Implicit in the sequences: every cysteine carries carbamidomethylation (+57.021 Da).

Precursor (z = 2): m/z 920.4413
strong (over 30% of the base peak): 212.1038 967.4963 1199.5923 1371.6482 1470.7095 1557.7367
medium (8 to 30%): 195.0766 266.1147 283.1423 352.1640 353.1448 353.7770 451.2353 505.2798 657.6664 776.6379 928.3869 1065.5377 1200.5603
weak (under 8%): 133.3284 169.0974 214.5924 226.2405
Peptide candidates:
1. NPASVGDTMPAFFGSVSR, 90%
Molecular formula: C80H122N22O26S; Explained intensity: 83%; Bonds covered: 7 of 17; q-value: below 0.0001; Protein match: Tumor necrosis factor receptor superfamily member 19 (Tnfrsf19, Q9JLL3); Measured neutral mass: 1838.868 Da
Fragment ions: 1371.65 -> y13 | 967.50 -> y9 | 1199.59 -> y11 | 1470.71 -> y14 | 212.10 -> b2 | 1557.74 -> y15 | 352.16 -> b4-H2O | 266.11 -> b3-NH3 | 451.24 -> b5-H2O | 505.28 -> y5 | 353.14 -> b4-NH3 | 283.14 -> b3 | 195.08 -> b2-NH3 | 169.10 -> internal PA

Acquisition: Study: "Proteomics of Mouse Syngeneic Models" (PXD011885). Sampled organism(s): Mus musculus. Experimental condition: strain: EL4; tumor type: T cell lymphoma; extract: membrane-enriched fraction. Protease: trypsin. Fragmentation: HCD; instrument: Q Exactive.